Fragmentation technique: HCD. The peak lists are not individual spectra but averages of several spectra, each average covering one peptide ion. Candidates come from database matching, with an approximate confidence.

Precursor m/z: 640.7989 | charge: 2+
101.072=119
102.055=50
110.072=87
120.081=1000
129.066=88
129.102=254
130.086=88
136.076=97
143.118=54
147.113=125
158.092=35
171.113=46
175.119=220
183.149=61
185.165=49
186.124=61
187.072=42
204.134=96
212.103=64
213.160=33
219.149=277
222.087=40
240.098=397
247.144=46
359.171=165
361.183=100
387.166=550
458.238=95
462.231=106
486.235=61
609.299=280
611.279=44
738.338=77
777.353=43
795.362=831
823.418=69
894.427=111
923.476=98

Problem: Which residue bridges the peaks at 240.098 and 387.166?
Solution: Between the peaks lies a gap of 147.068, matching phenylalanine (F), for which the residue mass is 147.068.

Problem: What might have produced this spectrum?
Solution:
1) Q(-17.03)QFVGEFTGER | almost certain

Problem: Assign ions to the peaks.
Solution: y1 (175.119); y3 (361.183); y4 (462.231); y5 (609.299); y6 (738.338); y7 (795.362); y8 (894.427); b2 (240.098); b3 (387.166); b4 (486.235); y1-NH3 (158.092); y7-H2O (777.353); b2-H2O (222.087); a2 (212.103); a3 (359.171); a4 (458.238); int GE (187.072); int FV-CO (219.149); int FV (247.144); imm(Q) (101.072); imm(E) (102.055); imm(F) (120.081)

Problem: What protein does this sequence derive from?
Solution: tRNA hydroxylation protein P (trhP, P76403), residues 360 to 370.

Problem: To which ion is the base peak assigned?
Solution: The peak at m/z 120.081 belongs to imm(F), i.e. the immonium ion of phenylalanine.